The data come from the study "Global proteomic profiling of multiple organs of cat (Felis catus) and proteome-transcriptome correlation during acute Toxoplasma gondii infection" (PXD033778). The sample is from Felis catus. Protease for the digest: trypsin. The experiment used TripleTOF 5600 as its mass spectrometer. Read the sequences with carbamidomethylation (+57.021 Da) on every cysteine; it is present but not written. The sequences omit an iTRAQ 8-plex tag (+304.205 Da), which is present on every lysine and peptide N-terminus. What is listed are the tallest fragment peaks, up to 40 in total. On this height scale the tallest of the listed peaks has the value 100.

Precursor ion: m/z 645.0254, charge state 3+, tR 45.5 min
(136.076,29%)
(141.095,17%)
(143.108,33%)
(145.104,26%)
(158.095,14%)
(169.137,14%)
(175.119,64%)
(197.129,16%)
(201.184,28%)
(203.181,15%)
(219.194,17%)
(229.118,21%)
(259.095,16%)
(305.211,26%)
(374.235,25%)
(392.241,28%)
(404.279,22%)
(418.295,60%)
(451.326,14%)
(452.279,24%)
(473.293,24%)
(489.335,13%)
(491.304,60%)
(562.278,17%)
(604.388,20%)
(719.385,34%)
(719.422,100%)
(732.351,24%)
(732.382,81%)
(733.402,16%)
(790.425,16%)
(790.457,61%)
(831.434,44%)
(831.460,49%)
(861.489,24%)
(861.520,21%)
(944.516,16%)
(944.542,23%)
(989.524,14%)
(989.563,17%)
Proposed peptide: SVLDAAQIVGLNCLR
Est. probability: 99%
Intensity explained: 51%
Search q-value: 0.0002
Organism: Felis catus
What each peak is:
719.422  b4
732.382  y6
175.119  y1
790.457  b5
491.304  b2
831.460  y7
392.241  b1
305.211  intact tag
861.489  b6
944.542  y8
229.118  internal LD
604.388  b3
562.278  y4
989.563  b7
158.095  y1-17